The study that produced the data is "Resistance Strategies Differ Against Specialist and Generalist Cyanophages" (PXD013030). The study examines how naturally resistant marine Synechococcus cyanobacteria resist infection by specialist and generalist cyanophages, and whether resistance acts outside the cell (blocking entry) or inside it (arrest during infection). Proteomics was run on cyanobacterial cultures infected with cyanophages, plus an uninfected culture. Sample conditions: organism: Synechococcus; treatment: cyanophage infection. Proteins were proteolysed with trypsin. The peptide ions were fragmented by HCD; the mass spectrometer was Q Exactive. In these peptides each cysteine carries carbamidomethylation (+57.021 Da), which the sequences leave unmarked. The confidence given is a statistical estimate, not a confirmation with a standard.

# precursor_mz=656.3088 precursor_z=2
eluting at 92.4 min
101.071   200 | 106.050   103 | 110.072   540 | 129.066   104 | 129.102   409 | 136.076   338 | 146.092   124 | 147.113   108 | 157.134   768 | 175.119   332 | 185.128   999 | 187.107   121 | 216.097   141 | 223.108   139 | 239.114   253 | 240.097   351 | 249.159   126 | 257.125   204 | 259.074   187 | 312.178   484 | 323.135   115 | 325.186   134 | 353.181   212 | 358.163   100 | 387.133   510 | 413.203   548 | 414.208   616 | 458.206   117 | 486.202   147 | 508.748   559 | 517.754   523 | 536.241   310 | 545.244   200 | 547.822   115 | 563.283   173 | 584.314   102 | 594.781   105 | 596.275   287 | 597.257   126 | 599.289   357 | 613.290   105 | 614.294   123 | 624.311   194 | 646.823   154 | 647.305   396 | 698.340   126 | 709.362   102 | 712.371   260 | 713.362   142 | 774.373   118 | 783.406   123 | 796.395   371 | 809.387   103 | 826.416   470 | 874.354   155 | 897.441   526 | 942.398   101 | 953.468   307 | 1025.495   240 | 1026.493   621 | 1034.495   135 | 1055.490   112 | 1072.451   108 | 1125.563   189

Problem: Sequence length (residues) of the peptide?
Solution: It contains 11 residues.

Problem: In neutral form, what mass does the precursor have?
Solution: Mass (neutral) 1310.603 Da, computed as (m/z − 1.00728) × 2.

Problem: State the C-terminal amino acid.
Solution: Arginine (R).

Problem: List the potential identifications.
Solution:
#1 [-17.0265]-QM[+15.9949]QVNLTADHR | secure

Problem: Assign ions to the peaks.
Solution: 101.071 imm. Q; 110.072 imm. H; 175.119 y1; 259.074 b2; 312.178 y2; 323.135 b3-CH4SO; 387.133 b3; 458.206 a4; 486.202 b4; 599.289 y5; 624.311 parent-CH4SO++; 647.305 parent-H2O++; 712.371 y6; 809.387 y7-NH3; 826.416 y7

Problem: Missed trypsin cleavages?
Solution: None present.

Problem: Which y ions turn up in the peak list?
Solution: y1, y2, y5, y6 and y7.